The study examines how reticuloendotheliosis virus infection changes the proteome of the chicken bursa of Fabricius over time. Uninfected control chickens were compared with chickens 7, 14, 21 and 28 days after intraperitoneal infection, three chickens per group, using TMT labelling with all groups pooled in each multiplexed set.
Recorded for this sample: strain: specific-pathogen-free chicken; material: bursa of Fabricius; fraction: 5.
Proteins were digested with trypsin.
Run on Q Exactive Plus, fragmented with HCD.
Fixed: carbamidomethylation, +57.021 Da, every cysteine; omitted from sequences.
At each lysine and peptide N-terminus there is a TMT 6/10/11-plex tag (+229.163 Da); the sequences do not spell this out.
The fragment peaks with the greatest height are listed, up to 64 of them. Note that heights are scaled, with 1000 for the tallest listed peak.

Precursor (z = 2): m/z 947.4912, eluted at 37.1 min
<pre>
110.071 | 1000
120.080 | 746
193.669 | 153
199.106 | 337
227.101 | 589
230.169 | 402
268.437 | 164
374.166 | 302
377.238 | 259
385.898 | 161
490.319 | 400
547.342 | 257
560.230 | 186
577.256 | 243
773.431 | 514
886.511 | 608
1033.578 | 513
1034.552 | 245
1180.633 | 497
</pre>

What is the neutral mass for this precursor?
With 1.00728 as the proton mass, (m/z − 1.00728) × 2 = 1892.968 Da.

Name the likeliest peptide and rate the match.
FLGPEIFFHPEFAN
Match probability: 99%

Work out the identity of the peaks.
- immonium H, 110.071
- immonium F, 120.080
- b(6), 886.511
- int(PE), 227.101
- b(5), 773.431
- b(7), 1033.578
- b(8), 1180.633
- cleaved tag, 230.169
- b(2), 490.319
- int(PE-CO), 199.106
- int(PEF), 374.166
- b(1), 377.238
- b(3), 547.342
- y(5), 577.256
- y(5)-NH3, 560.230

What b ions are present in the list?
b1, b2, b3, b5, b6, b7 and b8.

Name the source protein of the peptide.
Actin-related protein 3 (ACTR3, Q90WD0), residues 276 to 289; number of other genes with the same peptide: 1.